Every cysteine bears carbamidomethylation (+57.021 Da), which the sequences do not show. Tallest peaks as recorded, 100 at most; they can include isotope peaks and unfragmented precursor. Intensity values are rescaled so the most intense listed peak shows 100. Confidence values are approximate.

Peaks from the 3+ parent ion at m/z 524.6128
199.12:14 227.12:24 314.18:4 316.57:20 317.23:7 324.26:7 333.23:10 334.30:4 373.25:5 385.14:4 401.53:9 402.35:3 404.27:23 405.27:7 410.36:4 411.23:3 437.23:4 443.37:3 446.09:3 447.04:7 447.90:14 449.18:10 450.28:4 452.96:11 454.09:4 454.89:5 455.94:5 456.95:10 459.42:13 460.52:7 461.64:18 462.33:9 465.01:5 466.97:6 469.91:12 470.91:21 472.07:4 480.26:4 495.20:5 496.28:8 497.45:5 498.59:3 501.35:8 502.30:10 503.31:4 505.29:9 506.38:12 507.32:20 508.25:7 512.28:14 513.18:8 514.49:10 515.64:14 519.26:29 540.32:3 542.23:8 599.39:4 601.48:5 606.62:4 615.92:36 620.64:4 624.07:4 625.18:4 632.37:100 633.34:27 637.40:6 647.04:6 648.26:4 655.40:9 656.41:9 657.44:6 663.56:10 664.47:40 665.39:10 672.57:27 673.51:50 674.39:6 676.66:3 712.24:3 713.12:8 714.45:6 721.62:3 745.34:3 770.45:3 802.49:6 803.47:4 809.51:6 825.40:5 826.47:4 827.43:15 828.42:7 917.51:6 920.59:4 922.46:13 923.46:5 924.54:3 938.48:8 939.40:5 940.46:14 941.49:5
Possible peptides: {"LLPW[+31.9898]IDGLLDAGEK": "fairly high, 90%"}
PTMs: dioxidation on W4
Chemical formula: C72H114N16O23
Error: -4.9 ppm
Intensity explained: 49%
Backbone bonds with an ion: 10 of 13
Neutral mass: 1570.817 Da
Annotation: y6 = 632.37, y12 2+ = 673.51, y12-H2O 2+ = 664.47, y11-H2O 2+ = 615.92, y5 = 519.26, y6 isotope = 633.34, b2 = 227.12, y4 = 404.27, b8 2+ = 470.91, b7 = 827.43, y10 2+ = 515.64, a2 = 199.12, b8 = 940.46, y9 2+ = 459.42, y3 = 333.23, b5 = 655.40, b4 = 542.23, b3 = 324.26, b7 isotope = 828.42, y9 = 917.51, y8 = 802.49, b5-H2O = 637.40, y7 2+ = 373.25, b8 isotope = 941.49, y7 = 745.34, b6 = 770.45

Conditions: The peptides come from proteins digested with trypsin. Data acquired on LTQ Orbitrap Velos. Fragments were measured at unit resolution, so match them within 0.5 m/z.